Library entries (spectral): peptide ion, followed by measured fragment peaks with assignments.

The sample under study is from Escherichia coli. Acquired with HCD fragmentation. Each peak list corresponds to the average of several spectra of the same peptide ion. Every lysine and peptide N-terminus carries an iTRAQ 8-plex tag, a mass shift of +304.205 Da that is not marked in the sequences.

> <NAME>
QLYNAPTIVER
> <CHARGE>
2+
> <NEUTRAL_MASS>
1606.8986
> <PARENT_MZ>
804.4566
110.0719   7.6%,
122.0639   11.7%,
136.0762   11.6% <imm(Y)>,
139.0872   13.1%,
141.1031   14.1%,
143.1004   19.0%,
143.1102   7.9%,
145.1009   23.9%,
145.1105   11.2%,
147.1089   18.2%,
149.1172   12.4%,
157.0980   7.7%,
158.0933   10.8% <y1-17>,
161.1113   7.0%,
163.0986   11.0%,
163.1119   12.0%,
165.1184   8.5%,
166.1023   20.9%,
175.1197   85.5% <y1>,
181.0980   7.8% <int. PT-18>,
199.1084   9.7% <int. PT>,
201.1839   50.9%,
203.1845   11.4%,
205.1913   16.2%,
219.1942   32.6%,
221.1950   7.3%,
223.2017   9.8%,
304.1627   7.1% <y2>,
305.2107   16.1% <intact tag>,
312.1930   7.5% <int. PTI>,
320.2217   7.9%,
323.2207   11.3%,
328.1702   9.7%,
359.2417   47.4%,
403.2319   8.8% <y3>,
405.2746   14.9% <a1>,
433.2704   100.0% <b1>,
434.2668   23.5% <b1 iso1>,
453.2849   8.9%,
518.3593   9.7% <a2>,
546.3551   24.8% <b2>,
634.3366   15.6%,
697.3925   7.8% <y6-17>,
709.4207   10.8% <b3>,
714.4179   26.6% <y6>,
785.4563   17.0% <y7>,
795.9456   11.9% <prec-17^2>,
796.4461   14.7% <prec-17^2 iso1>,
823.4623   14.5% <b4>,
894.4996   15.6% <b5>,
899.4992   24.7% <y8>,
976.5128   16.1%,
1062.5636   39.7% <y9>,
1175.6508   47.9% <y10>,
1185.6305   13.3%,
1285.6938   8.5%,
1286.6866   20.2%,
1303.7075   72.0%,
1305.6906   29.7%,
1389.7262   11.7%,
1461.7913   7.1%,
1463.7983   8.6%,
1465.8082   15.0%,
1467.8011   10.9%
Conf.: very high

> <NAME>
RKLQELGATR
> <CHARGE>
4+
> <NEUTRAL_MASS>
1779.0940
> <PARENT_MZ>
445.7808
101.0721   15.1% <imm(Q)>,
102.0560   9.6% <imm(E)>,
110.0723   100.0%,
136.0767   14.1%,
139.0877   13.4%,
141.0941   8.6%,
141.1034   12.1%,
143.1008   17.3%,
145.1011   22.3%,
145.1108   12.1%,
147.1088   19.3%,
149.1174   9.4%,
153.1098   60.2%,
157.0986   9.7%,
158.0934   25.4% <y1-17>,
159.1053   8.3%,
160.0887   8.5%,
161.1119   16.5%,
162.0956   9.4%,
163.0991   25.8%,
163.1123   20.3%,
165.1190   18.0%,
166.1029   45.0%,
167.0566   26.9%,
169.1342   10.8%,
175.1203   81.7% <y1>,
185.0934   34.5%,
201.1847   65.8%,
203.1849   13.3%,
205.1917   19.8%,
213.0885   99.1%,
219.1950   50.8%,
221.1958   11.6%,
223.2024   16.5%,
225.0445   10.1%,
259.1408   8.9% <y2-17>,
298.1777   18.1%,
305.2115   25.8% <intact tag>,
323.2222   24.6%,
326.1732   9.6%,
359.0311   71.1%,
361.0289   10.4%,
376.2495   11.4%,
404.2292   27.9% <y4>,
412.6083   15.9%,
418.2971   19.8%,
421.9398   19.2% <b5^3>,
438.7994   22.2% <b2-17^2>,
440.2783   10.8%,
451.3180   51.3%,
474.3054   9.3%,
478.6407   15.6% <b7^3>,
495.3415   8.5% <b3-17^2>,
517.3043   16.4% <y5>,
540.6714   12.2%,
546.0075   9.3%,
546.6736   11.5%,
547.3435   9.1%,
564.4045   31.8%,
587.3932   26.2%,
618.4152   9.9%,
646.3542   12.4% <y6>,
747.4969   8.2%,
749.4990   9.8%
Conf.: very high

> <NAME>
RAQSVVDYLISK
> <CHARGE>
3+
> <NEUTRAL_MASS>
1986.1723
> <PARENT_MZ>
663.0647
101.0722   2.4% <imm(Q)>,
102.0563   2.5%,
110.0725   10.9%,
129.1034   2.7%,
136.0769   39.9% <imm(Y)>,
139.0879   3.4%,
141.0942   2.5%,
141.1036   4.1%,
143.1013   6.0%,
145.1014   5.1%,
145.1109   4.6%,
147.1101   5.0%,
149.1178   3.9%,
153.1102   2.1%,
157.0986   2.5%,
159.0930   3.6%,
161.1119   2.5%,
163.1124   3.3%,
166.1030   2.8%,
175.1207   4.8%,
199.1823   3.6%,
201.1849   22.7%,
203.1854   6.8%,
205.1921   7.5%,
219.1951   20.1%,
221.1960   5.6%,
223.2026   6.0%,
249.1616   2.7%,
251.1046   3.8% <int. DY-28>,
279.0999   3.3% <int. DY>,
302.1562   2.2%,
305.2121   6.2% <intact tag>,
320.1665   2.6%,
323.2232   4.0%,
360.2284   4.6%,
374.2262   9.4% <b4^2>,
409.7633   12.4%,
418.2976   2.4%,
423.7610   15.8% <b5^2>,
451.3192   19.1% <y1>,
461.3114   2.5% <b1>,
473.2960   10.1% <b6^2>,
530.3096   5.6%,
530.8098   100.0% <b7^2>,
532.3064   2.1%,
537.3501   1.9%,
538.3521   37.7% <y2>,
598.3447   7.6%,
612.3423   23.0% <b8^2>,
651.4376   19.1% <y3>,
668.8851   5.6% <b9^2>,
747.4456   3.2% <b4>,
764.5244   5.1% <y4>,
818.5150   4.6% <a5>,
846.5146   6.0% <b5>,
917.5967   2.4% <a6>,
927.5865   2.5% <y5>,
945.5869   2.3% <b6>,
1042.6107   2.4% <y6>,
1043.5957   2.9%,
1060.6125   27.2% <b7>,
1223.6785   7.9% <b8>,
1308.7688   3.8% <a9>,
1336.7618   4.0% <b9>
Conf.: very high

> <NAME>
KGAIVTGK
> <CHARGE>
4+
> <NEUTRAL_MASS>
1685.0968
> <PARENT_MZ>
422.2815
101.0716   3.2%,
110.0720   19.7%,
129.1028   3.5%,
130.0867   1.9%,
131.0819   2.7%,
136.0762   4.2%,
139.0871   5.2%,
141.0935   4.6%,
141.1029   5.7%,
143.1005   8.3%,
143.1102   2.7%,
145.1005   9.6%,
145.1107   5.5%,
147.1087   8.6%,
149.1171   6.3%,
153.1093   22.2%,
157.0979   4.0%,
158.0816   4.5%,
159.0773   3.5%,
159.1044   3.7%,
160.0887   6.2%,
161.1113   4.7%,
162.0950   5.4%,
163.0984   16.1%,
163.1117   5.9%,
165.1182   6.3%,
166.1023   34.9%,
173.1291   2.5%,
175.1199   3.9%,
183.1498   2.6%,
188.1112   2.1%,
201.1246   2.7%,
201.1839   31.0%,
203.1844   8.3%,
205.1909   9.0%,
215.1222   2.0%,
219.1940   23.3%,
221.1948   6.2%,
223.2018   7.4%,
265.5155   5.2%,
290.1538   3.0%,
305.2113   11.1% <intact tag>,
322.2386   2.4%,
323.2216   4.5%,
369.2583   13.5% <b1^2>,
397.2700   6.3%,
397.7695   40.7% <b2^2>,
418.2940   6.2%,
418.7899   4.8%,
419.2911   44.1%,
420.2382   3.4%,
432.7889   11.7%,
433.2884   100.0% <b3^2>,
440.2791   2.7%,
451.3172   15.1% <y1>,
475.8328   16.8%,
489.3323   3.8%,
489.8307   31.2% <b4^2>,
508.3397   26.2% <y2>,
533.3704   2.1%,
539.3666   3.2% <b5^2>,
561.3643   4.4%,
609.3885   17.7% <y3>,
619.3775   2.5%
Conf.: very high